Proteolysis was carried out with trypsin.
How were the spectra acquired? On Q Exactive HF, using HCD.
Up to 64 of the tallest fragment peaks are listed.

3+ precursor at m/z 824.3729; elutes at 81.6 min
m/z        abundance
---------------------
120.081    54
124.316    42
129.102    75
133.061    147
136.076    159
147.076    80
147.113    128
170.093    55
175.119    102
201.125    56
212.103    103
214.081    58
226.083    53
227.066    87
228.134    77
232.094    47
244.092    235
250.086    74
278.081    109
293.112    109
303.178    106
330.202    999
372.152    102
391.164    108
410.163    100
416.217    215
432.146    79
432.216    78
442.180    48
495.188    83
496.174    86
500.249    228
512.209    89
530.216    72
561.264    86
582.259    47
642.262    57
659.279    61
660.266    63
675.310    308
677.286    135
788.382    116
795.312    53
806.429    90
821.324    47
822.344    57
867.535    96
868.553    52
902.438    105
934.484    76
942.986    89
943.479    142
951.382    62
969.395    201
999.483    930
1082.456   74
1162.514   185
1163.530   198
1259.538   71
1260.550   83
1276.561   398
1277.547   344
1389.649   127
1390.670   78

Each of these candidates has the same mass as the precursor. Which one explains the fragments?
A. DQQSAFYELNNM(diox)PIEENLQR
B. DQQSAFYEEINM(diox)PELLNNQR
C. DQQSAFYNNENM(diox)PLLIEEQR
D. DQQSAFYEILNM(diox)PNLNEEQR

Answer: D

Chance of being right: 0.90
Marked peaks: 120.081 [imm F]; 136.076 [imm Y]; 175.119 [y1]; 212.103 [internal PN]; 226.083 [b2-H2O]; 227.066 [b2-NH3]; 228.134 [internal LN]; 244.092 [b2]; 250.086 [internal NM(diox)-CO]; 278.081 [internal NM(diox)]; 293.112 [internal YE]; 303.178 [y2]; 372.152 [b3]; 391.164 [internal LNM(diox)]; 432.216 [y3]; 500.249 [y8++]; 512.209 [b5-H2O]; 530.216 [b5]; 561.264 [y4]; 659.279 [b6-H2O]; 660.266 [b6-NH3]; 675.310 [y5]; 677.286 [b6]; 788.382 [y6]; 822.344 [b7-H2O]; 902.438 [y7]; 951.382 [b8-H2O]; 969.395 [b8]; 999.483 [y8]; 1162.514 [y9]; 1259.538 [y10-NH3]; 1260.550 [y10-NH3 isotope]; 1276.561 [y10]; 1389.649 [y11]